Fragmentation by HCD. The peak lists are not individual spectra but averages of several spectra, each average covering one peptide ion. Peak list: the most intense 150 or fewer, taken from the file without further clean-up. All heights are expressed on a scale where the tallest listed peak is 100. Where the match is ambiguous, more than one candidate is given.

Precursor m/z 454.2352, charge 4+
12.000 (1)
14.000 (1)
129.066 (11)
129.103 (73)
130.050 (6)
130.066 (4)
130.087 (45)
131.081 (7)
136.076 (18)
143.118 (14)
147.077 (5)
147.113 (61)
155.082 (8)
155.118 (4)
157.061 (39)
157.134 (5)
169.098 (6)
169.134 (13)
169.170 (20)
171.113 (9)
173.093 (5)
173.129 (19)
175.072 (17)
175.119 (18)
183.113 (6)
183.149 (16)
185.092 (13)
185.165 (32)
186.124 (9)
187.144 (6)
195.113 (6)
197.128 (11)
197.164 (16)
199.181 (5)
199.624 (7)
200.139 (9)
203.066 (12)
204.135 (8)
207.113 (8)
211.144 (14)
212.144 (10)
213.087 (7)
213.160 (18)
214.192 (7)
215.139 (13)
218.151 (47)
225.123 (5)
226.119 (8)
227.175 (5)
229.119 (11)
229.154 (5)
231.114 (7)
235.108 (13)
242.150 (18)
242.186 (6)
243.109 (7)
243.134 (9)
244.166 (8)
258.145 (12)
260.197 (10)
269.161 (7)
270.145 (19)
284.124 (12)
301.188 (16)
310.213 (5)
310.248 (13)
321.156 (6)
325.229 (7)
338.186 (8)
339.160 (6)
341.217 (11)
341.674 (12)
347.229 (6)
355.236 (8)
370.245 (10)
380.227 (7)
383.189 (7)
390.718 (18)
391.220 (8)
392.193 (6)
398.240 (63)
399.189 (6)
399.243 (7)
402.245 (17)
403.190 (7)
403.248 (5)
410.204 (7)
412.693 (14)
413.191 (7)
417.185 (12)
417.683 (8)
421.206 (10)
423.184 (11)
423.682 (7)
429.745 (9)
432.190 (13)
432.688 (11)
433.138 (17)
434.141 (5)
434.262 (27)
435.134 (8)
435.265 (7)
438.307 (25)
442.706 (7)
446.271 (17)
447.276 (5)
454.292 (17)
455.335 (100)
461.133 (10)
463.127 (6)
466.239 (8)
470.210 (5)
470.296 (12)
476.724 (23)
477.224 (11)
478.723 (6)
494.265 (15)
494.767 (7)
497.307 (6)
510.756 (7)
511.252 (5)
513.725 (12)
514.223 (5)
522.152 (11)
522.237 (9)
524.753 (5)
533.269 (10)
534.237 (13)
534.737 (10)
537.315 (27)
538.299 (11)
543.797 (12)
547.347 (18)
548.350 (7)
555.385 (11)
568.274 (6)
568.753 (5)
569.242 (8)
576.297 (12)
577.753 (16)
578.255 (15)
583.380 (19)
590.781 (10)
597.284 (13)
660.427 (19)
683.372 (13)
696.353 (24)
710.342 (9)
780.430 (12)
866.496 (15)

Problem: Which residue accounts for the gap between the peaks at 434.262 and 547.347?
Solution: The spacing comes out at 113.085. That corresponds to leucine or isoleucine (L/I), residue mass 113.084.

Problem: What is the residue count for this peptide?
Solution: Residue count: 16.

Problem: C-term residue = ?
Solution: Lysine, i.e. K.

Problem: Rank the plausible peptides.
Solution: SDFPRGDHNQLISSIK
P(correct): 99%

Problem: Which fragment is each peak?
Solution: 129.103 y1-H2O; 130.087 y1-NH3; 147.113 y1; 175.072 a2; 203.066 b2; 242.186 y2-H2O; 260.197 y2; 347.229 y3; 434.262 y4; 435.265 y4 iso1; 513.725 b9++; 514.223 b9++ iso1; 547.347 y5; 548.350 y5 iso1; 568.753 b10-H2O++; 569.242 b10-NH3++; 576.297 y15+++; 577.753 b10++; 578.255 b10++ iso1; 660.427 y6

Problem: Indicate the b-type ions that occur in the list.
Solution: b2, b9 and b10.

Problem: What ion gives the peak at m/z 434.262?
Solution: The peak at m/z 434.262 comes from y4, that is, the last 4 residues (SSIK), charge 1+.